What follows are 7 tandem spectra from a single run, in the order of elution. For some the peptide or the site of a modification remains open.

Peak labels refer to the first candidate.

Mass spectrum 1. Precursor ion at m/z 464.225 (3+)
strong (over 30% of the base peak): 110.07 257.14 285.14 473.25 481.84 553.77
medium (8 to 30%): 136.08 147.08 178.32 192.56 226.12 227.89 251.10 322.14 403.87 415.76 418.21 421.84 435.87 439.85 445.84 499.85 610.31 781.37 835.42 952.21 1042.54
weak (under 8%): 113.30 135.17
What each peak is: {"110.07": "imm. H", "226.12": "internal PQ", "257.14": "a2", "285.14": "b2", "418.21": "y7²⁺", "473.25": "y4", "553.77": "y10²⁺", "610.31": "y5", "781.37": "b7", "835.42": "y7"}
Match: HFPSSPQHPSNR
ID confidence: 0.85
Also possible: none
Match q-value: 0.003
Observed mass: 1389.653 Da

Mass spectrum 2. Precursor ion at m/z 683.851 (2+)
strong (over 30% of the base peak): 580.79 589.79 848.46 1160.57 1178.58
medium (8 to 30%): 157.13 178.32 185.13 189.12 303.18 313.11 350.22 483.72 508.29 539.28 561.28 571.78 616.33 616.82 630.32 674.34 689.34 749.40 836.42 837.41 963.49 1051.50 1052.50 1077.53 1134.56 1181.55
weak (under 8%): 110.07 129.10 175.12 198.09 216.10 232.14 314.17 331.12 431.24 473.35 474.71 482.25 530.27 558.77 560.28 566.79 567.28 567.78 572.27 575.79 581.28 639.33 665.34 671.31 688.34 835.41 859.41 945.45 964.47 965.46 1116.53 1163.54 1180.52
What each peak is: {"110.07": "imm. H", "189.12": "y2", "198.09": "internal NT-H2O", "216.10": "internal NT", "313.11": "internal DNT-H2O", "331.12": "internal DNT", "350.22": "b3", "482.25": "b10²⁺", "508.29": "b5", "530.27": "b11-H2O²⁺", "539.28": "b11²⁺", "580.79": "b12-H2O²⁺", "581.28": "b12-NH3²⁺", "589.79": "b12²⁺", "630.32": "b13-H2O²⁺", "639.33": "b13²⁺", "749.40": "b8", "848.46": "b9", "859.41": "y9", "963.49": "b10", "1077.53": "b11", "1160.57": "b12-H2O", "1178.58": "b12"}
Match: VIHGTPSGVDNTVA
ID confidence: 0.99
Also possible: none
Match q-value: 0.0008
Observed mass: 1365.687 Da

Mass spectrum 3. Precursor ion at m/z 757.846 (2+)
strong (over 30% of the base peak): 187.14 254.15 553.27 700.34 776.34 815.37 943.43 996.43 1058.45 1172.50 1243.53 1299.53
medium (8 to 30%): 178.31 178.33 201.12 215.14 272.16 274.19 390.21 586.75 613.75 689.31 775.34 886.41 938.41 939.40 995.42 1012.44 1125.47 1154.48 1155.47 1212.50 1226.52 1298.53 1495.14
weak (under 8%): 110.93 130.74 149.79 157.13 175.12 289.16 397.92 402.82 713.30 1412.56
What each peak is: {"175.12": "y1", "201.12": "internal SL", "254.15": "b3-H2O", "272.16": "b3", "289.16": "y2", "390.21": "y3", "553.27": "y4", "586.75": "y10²⁺", "613.75": "y11-NH3²⁺", "700.34": "y5", "886.41": "y7", "943.43": "y8", "1058.45": "y9", "1125.47": "b11", "1154.48": "y10-H2O", "1155.47": "y10-NH3", "1172.50": "y10", "1226.52": "b12", "1243.53": "y11"}
Match: ASLANN(deam)GADFYTNR
ID confidence: 0.99
Also possible: none
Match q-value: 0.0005
Observed mass: 1513.677 Da

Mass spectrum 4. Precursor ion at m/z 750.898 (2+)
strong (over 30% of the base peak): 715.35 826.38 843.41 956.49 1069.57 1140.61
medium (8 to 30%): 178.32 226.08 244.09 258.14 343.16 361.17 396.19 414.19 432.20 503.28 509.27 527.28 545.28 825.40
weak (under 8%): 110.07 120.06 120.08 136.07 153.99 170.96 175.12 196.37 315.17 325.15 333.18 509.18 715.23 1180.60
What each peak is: {"244.09": "b3-H2O", "258.14": "y2-NH3", "333.18": "a4", "343.16": "b4-H2O", "361.17": "b4", "414.19": "b5-H2O", "432.20": "b5", "503.28": "y4", "527.28": "b6-H2O", "545.28": "b6", "715.35": "y6", "825.40": "y7-H2O", "826.38": "y7-NH3", "843.41": "y7", "956.49": "y8", "1069.57": "y9", "1140.61": "y10"}
Match: SSSVAIIQPDN(deam)LQK
ID confidence: 0.55
Also possible: SSSVAIIQPDNLQ(deam)K - 0.35
The doubt is over which residue is modified.
Observed mass: 1499.781 Da

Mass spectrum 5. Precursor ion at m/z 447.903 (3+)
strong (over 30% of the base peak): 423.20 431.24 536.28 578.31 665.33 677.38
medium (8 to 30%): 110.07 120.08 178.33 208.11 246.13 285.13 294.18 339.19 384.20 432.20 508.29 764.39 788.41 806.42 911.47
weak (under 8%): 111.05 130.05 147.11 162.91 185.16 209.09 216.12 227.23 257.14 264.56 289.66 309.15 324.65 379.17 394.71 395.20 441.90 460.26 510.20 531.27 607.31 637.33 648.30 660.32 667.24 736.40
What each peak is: {"110.07": "imm. H", "120.08": "imm. F", "147.11": "y1", "208.11": "b2-H2O", "209.09": "b2-NH3", "216.12": "y3²⁺", "257.14": "internal FH-CO", "285.13": "internal FH", "289.66": "y4²⁺", "294.18": "y2", "309.15": "b3", "339.19": "y5²⁺", "384.20": "internal VFH", "395.20": "y6-NH3²⁺", "423.20": "b4", "431.24": "y3", "432.20": "internal FHF", "441.90": "parent-H2O³⁺", "460.26": "y7²⁺", "508.29": "a5", "531.27": "internal VFHF", "536.28": "b5", "578.31": "y4", "637.33": "a6", "648.30": "b6-NH3", "665.33": "b6", "677.38": "y5", "736.40": "a7", "764.39": "b7", "788.41": "y6-H2O", "806.42": "y6", "911.47": "b8"}
Match: QPT(-h2o)NLEVFHFK
ID confidence: 0.70
Also possible: QPTNLE(-h2o)VFHFK - 0.15
The doubt is over which residue is modified.
Observed mass: 1340.687 Da

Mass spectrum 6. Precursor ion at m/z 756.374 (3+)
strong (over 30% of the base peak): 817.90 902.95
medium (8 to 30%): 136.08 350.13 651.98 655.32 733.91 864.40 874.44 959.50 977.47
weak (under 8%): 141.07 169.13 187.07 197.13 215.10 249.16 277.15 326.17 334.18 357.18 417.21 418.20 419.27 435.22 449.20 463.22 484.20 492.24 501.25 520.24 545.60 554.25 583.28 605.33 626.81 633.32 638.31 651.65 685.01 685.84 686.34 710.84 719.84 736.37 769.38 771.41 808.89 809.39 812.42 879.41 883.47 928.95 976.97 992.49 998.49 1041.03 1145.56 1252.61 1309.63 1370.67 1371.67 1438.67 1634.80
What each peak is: {"136.08": "imm. Y", "169.13": "internal PV-CO", "187.07": "b2", "197.13": "internal PV", "249.16": "internal YL-CO", "277.15": "internal YL", "326.17": "internal PVE", "334.18": "internal YLG", "350.13": "b3", "435.22": "a4", "449.20": "internal DYLG", "463.22": "b4", "492.24": "a5", "520.24": "b5", "605.33": "a6", "626.81": "y9²⁺", "633.32": "b6", "638.31": "y4", "655.32": "y10²⁺", "710.84": "y11-H2O²⁺", "719.84": "y11²⁺", "808.89": "y13-H2O²⁺", "809.39": "y13-NH3²⁺", "817.90": "y13²⁺", "864.40": "y6", "874.44": "y14²⁺", "902.95": "y15²⁺", "959.50": "y16²⁺", "992.49": "y7", "1041.03": "y17²⁺", "1252.61": "y9", "1309.63": "y10", "1438.67": "y11", "1634.80": "y13"}
Match: ADYLGLPVEGPYKPEHYRY
ID confidence: 0.99
Also possible: none
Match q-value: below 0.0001
Observed mass: 2266.100 Da

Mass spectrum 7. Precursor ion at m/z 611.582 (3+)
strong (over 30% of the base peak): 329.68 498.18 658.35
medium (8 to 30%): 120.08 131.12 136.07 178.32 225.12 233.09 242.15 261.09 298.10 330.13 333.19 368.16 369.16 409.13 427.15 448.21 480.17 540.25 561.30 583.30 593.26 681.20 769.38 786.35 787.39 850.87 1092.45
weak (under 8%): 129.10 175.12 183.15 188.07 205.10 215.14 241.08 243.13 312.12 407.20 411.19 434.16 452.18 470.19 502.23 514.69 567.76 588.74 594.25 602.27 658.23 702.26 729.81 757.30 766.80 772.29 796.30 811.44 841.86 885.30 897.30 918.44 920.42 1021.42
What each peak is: {"120.08": "imm. F", "175.12": "y1", "225.12": "b2-NH3", "242.15": "b2", "329.68": "y6²⁺", "333.19": "y3", "448.21": "y4", "561.30": "y5", "567.76": "y10-H2O²⁺", "658.35": "y6", "681.20": "b6", "769.38": "y7-H2O", "787.39": "y7", "796.30": "y14²⁺", "897.30": "b8-H2O", "918.44": "y8"}
Match: LQGEEAFSMEPLDASR with an iron(III) ion in place of three protons (+52.911 Da) (unlocalised)
ID confidence: 0.90
Also possible: none
Observed mass: 1831.724 Da

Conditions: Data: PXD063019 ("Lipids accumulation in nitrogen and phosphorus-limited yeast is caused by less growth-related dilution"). Organisms in this study: Yarrowia lipolytica and Rhodotorula toruloides. Recorded for this sample: strain: IFO0880; material: cells; method: label-free data-dependent acquisition, Orbitrap Fusion Lumos. The proteins were cleaved with trypsin. Acquired with HCD fragmentation.